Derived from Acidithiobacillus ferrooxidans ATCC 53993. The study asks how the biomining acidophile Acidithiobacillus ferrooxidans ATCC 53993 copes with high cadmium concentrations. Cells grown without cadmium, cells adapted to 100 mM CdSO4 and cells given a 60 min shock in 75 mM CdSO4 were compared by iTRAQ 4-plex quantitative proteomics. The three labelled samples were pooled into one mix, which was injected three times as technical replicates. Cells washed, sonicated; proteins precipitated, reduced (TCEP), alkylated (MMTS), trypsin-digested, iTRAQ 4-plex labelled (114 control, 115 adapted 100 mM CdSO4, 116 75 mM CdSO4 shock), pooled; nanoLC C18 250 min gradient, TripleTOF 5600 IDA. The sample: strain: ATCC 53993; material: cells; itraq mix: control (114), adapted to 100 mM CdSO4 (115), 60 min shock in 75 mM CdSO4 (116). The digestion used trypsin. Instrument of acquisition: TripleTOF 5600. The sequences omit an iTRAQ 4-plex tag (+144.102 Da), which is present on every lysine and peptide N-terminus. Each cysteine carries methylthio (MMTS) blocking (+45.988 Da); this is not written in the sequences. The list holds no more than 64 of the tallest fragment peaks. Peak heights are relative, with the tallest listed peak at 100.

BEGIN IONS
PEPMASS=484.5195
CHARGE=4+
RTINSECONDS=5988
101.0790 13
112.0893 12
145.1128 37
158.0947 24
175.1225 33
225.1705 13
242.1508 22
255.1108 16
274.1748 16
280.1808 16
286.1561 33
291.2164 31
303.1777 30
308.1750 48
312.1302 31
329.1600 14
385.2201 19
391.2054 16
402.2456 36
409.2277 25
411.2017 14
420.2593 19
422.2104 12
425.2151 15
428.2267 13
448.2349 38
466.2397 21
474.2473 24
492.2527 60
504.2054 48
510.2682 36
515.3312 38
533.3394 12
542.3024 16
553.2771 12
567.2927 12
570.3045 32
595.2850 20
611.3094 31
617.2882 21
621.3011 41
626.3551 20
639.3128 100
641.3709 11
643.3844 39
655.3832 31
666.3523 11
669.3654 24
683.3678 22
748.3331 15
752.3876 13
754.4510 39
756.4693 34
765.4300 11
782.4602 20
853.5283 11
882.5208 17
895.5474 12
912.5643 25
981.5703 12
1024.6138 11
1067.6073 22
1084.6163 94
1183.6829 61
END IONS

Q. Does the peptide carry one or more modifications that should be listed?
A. None.

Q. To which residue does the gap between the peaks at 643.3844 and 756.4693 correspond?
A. The separation is 113.0849, consistent with leucine or isoleucine (L/I) at residue mass 113.0841.

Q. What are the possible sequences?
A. YTTEIVGDRLQLVGAR
Assignment confidence: 98%

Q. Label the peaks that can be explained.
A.
* 158.0947 = y1-NH3+
* 242.1508 = internal-LQ
* 280.1808 = a1+
* 286.1561 = y3-NH3+
* 303.1777 = y3+
* 308.1750 = b1+
* 385.2201 = y4-NH3+
* 391.2054 = b2-H2O+
* 402.2456 = y4+
* 409.2277 = b2+
* 428.2267 = internal-VGDR
* 492.2527 = b3-H2O+
* 510.2682 = b3+
* 515.3312 = y5+
* 621.3011 = b4-H2O+
* 626.3551 = y6-NH3+
* 639.3128 = b4+
* 643.3844 = y6+
* 752.3876 = b5+
* 756.4693 = y7+
* 895.5474 = y8-NH3+
* 912.5643 = y8+
* 1067.6073 = y10-NH3+
* 1084.6163 = y10+
* 1183.6829 = y11+

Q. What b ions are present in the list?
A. b1, b2, b3, b4 and b5.

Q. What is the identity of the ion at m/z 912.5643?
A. For m/z 912.5643, the assignment is y8+: the last 8 residues (RLQLVGAR), charge 1+.